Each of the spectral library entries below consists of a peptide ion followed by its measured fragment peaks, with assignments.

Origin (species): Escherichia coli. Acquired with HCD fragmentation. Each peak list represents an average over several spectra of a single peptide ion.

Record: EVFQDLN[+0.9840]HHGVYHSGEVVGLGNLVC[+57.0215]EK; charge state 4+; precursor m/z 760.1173
211.11 ; intensité 12 [b2-H2O]
240.13 ; intensité 6
244.09 ; intensité 7 [internal QD]
258.14 ; intensité 10 [y2-H2O]
276.13 ; intensité 19 [internal FQ]
276.16 ; intensité 4
290.08 ; intensité 4 [internal C[+57.0215]E]
330.18 ; intensité 16
339.20 ; intensité 5
358.18 ; intensité 7 [b3-H2O]
391.16 ; intensité 16 [internal FQD]
418.18 ; intensité 4 [y3-H2O]
436.19 ; intensité 65 [y3]
535.25 ; intensité 51 [y4]
541.57 ; intensité 4
577.31 ; intensité 4
601.26 ; intensité 8 [b5-H2O]
611.61 ; intensité 12
619.27 ; intensité 8 [b5]
635.30 ; intensité 5
648.34 ; intensité 22 [y5]
653.84 ; intensité 5
674.29 ; intensité 5
723.83 ; intensité 4
730.31 ; intensité 5
743.43 ; intensité 8
762.38 ; intensité 24 [y6]
773.86 ; intensité 5
774.36 ; intensité 5
802.38 ; intensité 10 [y7-NH3]
803.37 ; intensité 4
811.85 ; intensité 12
819.40 ; intensité 100 [y7]
830.39 ; intensité 6
847.39 ; intensité 9 [b7]
849.40 ; intensité 5
852.39 ; intensité 4 [b15-H2O++]
861.39 ; intensité 13 [b15++]
903.41 ; intensité 6
908.40 ; intensité 4
910.93 ; intensité 7
916.90 ; intensité 23 [b16-H2O++]
925.91 ; intensité 15 [b16++]
932.49 ; intensité 18 [y8]
934.48 ; intensité 5
937.12 ; intensité 7 [y25+++]
939.44 ; intensité 8
952.44 ; intensité 5
966.44 ; intensité 20 [b8-H2O]
972.49 ; intensité 8 [y9-NH3]
975.44 ; intensité 11 [b17++]
989.51 ; intensité 84 [y9]
1015.98 ; intensité 4 [b18-H2O++]
1027.52 ; intensité 6
1036.49 ; intensité 6
1044.49 ; intensité 15 [b19-H2O++]
1053.49 ; intensité 8 [b19++]
1053.99 ; intensité 13 [b19++ 13C]
1059.53 ; intensité 24
1088.58 ; intensité 31 [y10]
1138.56 ; intensité 4
1187.63 ; intensité 7
1259.59 ; intensité 10
1373.71 ; intensité 7 [y13]
Certainty: very high

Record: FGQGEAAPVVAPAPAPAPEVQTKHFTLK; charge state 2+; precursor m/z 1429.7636
197.13 ; intensité 5 [internal PV]
203.66 ; intensité 4
296.20 ; intensité 9 [internal PVV]
304.26 ; intensité 5
329.14 ; intensité 4 [internal GEAA]
333.16 ; intensité 8 [b3]
440.18 ; intensité 4
476.21 ; intensité 5
508.31 ; intensité 6 [y4]
545.23 ; intensité 6
550.26 ; intensité 5
572.24 ; intensité 5 [b6-H2O]
573.24 ; intensité 5 [b6-NH3]
590.26 ; intensité 9 [b6]
616.27 ; intensité 13
626.26 ; intensité 6
633.30 ; intensité 7 [a7]
643.28 ; intensité 23 [b7-H2O]
644.28 ; intensité 19 [b7-NH3]
645.37 ; intensité 9 [y5]
661.29 ; intensité 32 [b7]
715.33 ; intensité 7
732.33 ; intensité 6
758.34 ; intensité 5 [b8]
832.45 ; intensité 5 [y15++]
832.96 ; intensité 6 [y15++ 13C]
857.41 ; intensité 17 [b9]
885.44 ; intensité 5
916.51 ; intensité 14 [y17++]
928.47 ; intensité 6
938.47 ; intensité 4 [b10-H2O]
952.01 ; intensité 6 [y18++]
956.49 ; intensité 22 [b10]
1002.56 ; intensité 5 [y8]
1009.50 ; intensité 7 [b11-H2O]
1027.52 ; intensité 26 [b11]
1099.62 ; intensité 20 [y21++]
1135.14 ; intensité 5 [y22++]
1135.62 ; intensité 7 [y22++ 13C]
1170.65 ; intensité 5 [y23++]
1187.63 ; intensité 6
1195.62 ; intensité 8 [b13]
1327.73 ; intensité 20 [y11]
1365.78 ; intensité 10
1366.74 ; intensité 8
1378.77 ; intensité 9
1398.76 ; intensité 4 [y12]
1420.74 ; intensité 5 [precursor-H2O++]
1421.23 ; intensité 6 [precursor-NH3++]
1495.83 ; intensité 32 [y13]
1497.80 ; intensité 5
1663.92 ; intensité 47 [y15]
1734.96 ; intensité 9 [y16]
1813.98 ; intensité 5 [y17-H2O]
1814.95 ; intensité 4 [y17-NH3]
1832.02 ; intensité 100 [y17]
1833.97 ; intensité 31
1903.05 ; intensité 44 [y18]
1905.02 ; intensité 16
2002.11 ; intensité 15 [y19]
2004.09 ; intensité 8
2198.20 ; intensité 29 [y21]
2200.24 ; intensité 17
2269.22 ; intensité 5
Certainty: very high

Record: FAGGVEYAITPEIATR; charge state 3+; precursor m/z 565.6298
120.07 ; intensité 4
120.08 ; intensité 100 [immonium F]
129.07 ; intensité 5 [internal AG]
129.10 ; intensité 7
136.08 ; intensité 37 [immonium Y]
147.11 ; intensité 4
157.13 ; intensité 6
165.05 ; intensité 15
166.09 ; intensité 3
173.09 ; intensité 4 [internal AT]
173.13 ; intensité 5
175.12 ; intensité 19 [y1]
182.08 ; intensité 18
183.15 ; intensité 5
185.17 ; intensité 6
191.12 ; intensité 23 [a2]
199.11 ; intensité 11 [internal TP]
199.18 ; intensité 5
200.10 ; intensité 5
203.12 ; intensité 7
215.14 ; intensité 6 [internal IT]
216.10 ; intensité 4
219.11 ; intensité 13 [b2]
227.10 ; intensité 16 [internal PE]
227.18 ; intensité 4
231.12 ; intensité 5
233.16 ; intensité 4
235.11 ; intensité 5 [internal YA]
251.12 ; intensité 5
257.16 ; intensité 6
261.16 ; intensité 4
276.13 ; intensité 3 [b3]
302.23 ; intensité 7
302.28 ; intensité 9
334.69 ; intensité 4 [y6-H2O++]
340.19 ; intensité 4 [internal PEI]
343.16 ; intensité 5 [internal GGVE]
343.69 ; intensité 35 [y6++]
347.20 ; intensité 8 [y3]
374.13 ; intensité 5
432.23 ; intensité 5 [b5]
446.24 ; intensité 7
460.29 ; intensité 27 [y4]
488.32 ; intensité 4
493.21 ; intensité 3
503.28 ; intensité 3
516.25 ; intensité 4
533.20 ; intensité 4
550.25 ; intensité 3
561.27 ; intensité 7 [b6]
574.29 ; intensité 6
589.33 ; intensité 19 [y5]
626.83 ; intensité 3
640.32 ; intensité 3
648.29 ; intensité 5
686.38 ; intensité 78 [y6]
717.69 ; intensité 6
724.33 ; intensité 4 [b7]
743.40 ; intensité 9
787.43 ; intensité 22 [y7]
795.36 ; intensité 7 [b8]
900.51 ; intensité 7 [y8]
971.55 ; intensité 4 [y9]
1019.50 ; intensité 5
Certainty: very high